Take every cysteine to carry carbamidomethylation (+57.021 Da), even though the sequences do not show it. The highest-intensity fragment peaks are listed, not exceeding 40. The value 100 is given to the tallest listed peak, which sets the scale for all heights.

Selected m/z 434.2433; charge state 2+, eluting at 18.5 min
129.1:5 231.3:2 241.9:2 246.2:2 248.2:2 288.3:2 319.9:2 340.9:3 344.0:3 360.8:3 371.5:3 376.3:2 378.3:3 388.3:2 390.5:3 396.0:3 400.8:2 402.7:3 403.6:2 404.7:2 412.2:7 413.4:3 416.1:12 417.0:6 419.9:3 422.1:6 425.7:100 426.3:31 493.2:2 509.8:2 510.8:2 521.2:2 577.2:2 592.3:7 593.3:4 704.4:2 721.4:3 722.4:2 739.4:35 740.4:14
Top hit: KFACLTK
Estimated confidence: high, 99%
Other contenders: n/a
Mass error: +4.2 ppm
Matched intensity: 53%
Peak annotations:
y1-H2O 129.1
prec-H2O^2+ 425.7
b6-NH3 704.4
y6 739.4
y6 isotope 740.4

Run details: Taxon: Trypanosoma brucei. Cell lysate passed over TbUMSBP2 affinity column; high-salt eluates separated by SDS-PAGE, bands excised and trypsin-digested; peptides analysed by LC-MS/MS on LTQ Orbitrap. Sample conditions: material: cell lysate; treatment: affinity pull-down with TbUMSBP2 bait; extract: high-salt eluate, SDS-PAGE gel band, tryptic digest. Digestion: trypsin. Mass spectrometer: LTQ Orbitrap. Fragmentation method: CID. The fragment scans are low resolution (about ±0.5 m/z).